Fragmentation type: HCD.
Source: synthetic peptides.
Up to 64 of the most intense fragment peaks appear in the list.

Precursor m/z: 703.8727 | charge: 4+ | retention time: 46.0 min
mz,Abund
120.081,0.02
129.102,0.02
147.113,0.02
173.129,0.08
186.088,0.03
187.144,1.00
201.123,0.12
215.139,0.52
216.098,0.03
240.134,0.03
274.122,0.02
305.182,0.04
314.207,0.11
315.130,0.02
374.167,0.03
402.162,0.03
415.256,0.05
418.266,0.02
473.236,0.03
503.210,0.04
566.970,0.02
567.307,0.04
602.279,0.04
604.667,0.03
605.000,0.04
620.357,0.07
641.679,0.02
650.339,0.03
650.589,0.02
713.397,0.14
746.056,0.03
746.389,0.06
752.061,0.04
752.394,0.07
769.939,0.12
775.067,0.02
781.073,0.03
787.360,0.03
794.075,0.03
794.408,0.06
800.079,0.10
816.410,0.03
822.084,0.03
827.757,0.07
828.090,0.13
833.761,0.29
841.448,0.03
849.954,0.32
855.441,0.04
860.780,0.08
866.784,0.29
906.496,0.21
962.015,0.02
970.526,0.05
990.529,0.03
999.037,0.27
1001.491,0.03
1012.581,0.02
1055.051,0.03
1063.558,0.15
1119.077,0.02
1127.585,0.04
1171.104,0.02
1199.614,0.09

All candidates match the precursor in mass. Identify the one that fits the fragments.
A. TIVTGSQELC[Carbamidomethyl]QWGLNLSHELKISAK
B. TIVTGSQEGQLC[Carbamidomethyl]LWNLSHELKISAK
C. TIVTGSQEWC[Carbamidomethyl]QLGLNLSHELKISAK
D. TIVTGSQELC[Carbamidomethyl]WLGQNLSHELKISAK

TIVTGSQEGQLC[Carbamidomethyl]LWNLSHELKISAK, option B. Tally of matched b and y ions: 19 for A, 27 for B, 19 for C and 19 for D.

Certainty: high, 99%
Peak labels: 129.10 -> y1-H2O, 147.11 -> y1, 186.09 -> GQ internal, 187.14 -> a2, 201.12 -> y2-NH3, 215.14 -> b2, 216.10 -> SQ internal, 274.12 -> LC[Carbamidomethyl] internal, 305.18 -> y3, 314.21 -> b3, 315.13 -> QEG internal, 374.17 -> TGSQ internal, 402.16 -> GSQE internal, 415.26 -> b4, 418.27 -> y4, 566.97 -> y14^3, 567.31 -> y14^3+i, 604.67 -> y15^3, 605.00 -> y15^3+i, 620.36 -> y11^2, 650.34 -> y23^4, 650.59 -> y23^4+i, 713.40 -> y12^2, 752.06 -> y19^3, 752.39 -> y19^3+i, 769.94 -> y13^2, 781.07 -> y20^3, 800.08 -> y21^3, 816.41 -> b8, 833.76 -> y22^3, 841.45 -> y14-NH3^2, 849.95 -> y14^2, 866.78 -> y23^3, 906.50 -> y15^2, 962.02 -> y16-NH3^2, 970.53 -> y16^2, 990.53 -> y17-NH3^2, 999.04 -> y17^2, 1001.49 -> b10, 1012.58 -> y9, 1055.05 -> y18-NH3^2, 1063.56 -> y18^2, 1119.08 -> y19-NH3^2, 1127.59 -> y19^2, 1171.10 -> y20^2, 1199.61 -> y21^2